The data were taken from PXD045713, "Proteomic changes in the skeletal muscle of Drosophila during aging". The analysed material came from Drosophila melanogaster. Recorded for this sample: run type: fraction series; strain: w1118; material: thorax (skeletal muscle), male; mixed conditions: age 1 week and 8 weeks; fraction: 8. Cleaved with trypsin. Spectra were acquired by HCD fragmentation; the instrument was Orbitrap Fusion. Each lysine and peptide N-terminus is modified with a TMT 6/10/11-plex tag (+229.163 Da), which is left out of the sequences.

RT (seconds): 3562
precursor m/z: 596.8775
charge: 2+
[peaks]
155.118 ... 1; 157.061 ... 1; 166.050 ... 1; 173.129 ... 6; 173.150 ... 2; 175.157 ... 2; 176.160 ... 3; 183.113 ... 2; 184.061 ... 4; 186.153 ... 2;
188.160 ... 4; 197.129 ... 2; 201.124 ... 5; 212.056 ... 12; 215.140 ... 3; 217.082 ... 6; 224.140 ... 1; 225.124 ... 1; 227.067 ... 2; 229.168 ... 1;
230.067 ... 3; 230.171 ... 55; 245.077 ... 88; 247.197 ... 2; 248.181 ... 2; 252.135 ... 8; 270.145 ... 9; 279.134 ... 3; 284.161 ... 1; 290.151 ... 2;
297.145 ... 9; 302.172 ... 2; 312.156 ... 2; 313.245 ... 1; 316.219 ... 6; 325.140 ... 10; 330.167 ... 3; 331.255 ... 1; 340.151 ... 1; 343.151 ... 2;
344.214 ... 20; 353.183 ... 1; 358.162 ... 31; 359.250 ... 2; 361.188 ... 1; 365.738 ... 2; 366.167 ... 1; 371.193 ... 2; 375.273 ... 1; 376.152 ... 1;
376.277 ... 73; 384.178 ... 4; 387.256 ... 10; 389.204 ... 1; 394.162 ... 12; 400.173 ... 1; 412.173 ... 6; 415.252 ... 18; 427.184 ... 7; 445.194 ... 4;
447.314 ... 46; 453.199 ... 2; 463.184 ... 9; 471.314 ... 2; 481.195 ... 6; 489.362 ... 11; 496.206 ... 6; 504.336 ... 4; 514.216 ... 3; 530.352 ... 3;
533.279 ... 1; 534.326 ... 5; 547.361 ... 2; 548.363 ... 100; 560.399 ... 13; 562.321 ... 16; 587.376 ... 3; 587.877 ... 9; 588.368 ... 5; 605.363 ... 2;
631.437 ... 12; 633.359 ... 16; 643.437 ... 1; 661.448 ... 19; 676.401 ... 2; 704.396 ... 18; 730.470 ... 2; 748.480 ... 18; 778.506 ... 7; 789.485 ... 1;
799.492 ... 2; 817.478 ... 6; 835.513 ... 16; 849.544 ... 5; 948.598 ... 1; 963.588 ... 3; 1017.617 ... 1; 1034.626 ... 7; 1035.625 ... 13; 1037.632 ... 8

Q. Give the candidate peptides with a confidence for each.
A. NAFAAIK (almost certain, 99%)

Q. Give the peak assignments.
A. 230.171 -> cleaved tag; 290.151 -> int AFA; 316.219 -> y4 2+; 344.214 -> b1; 359.250 -> y1-NH3; 361.188 -> int AFAA; 376.277 -> y1; 387.256 -> a2; 415.252 -> b2; 489.362 -> y2; 534.326 -> a3; 560.399 -> y3; 562.321 -> b3; 587.877 -> precursor-H2O 2+; 588.368 -> precursor-NH3 2+; 605.363 -> a4; 631.437 -> y4; 633.359 -> b4; 676.401 -> a5; 704.396 -> b5; 778.506 -> y5; 789.485 -> a6; 817.478 -> b6; 849.544 -> y6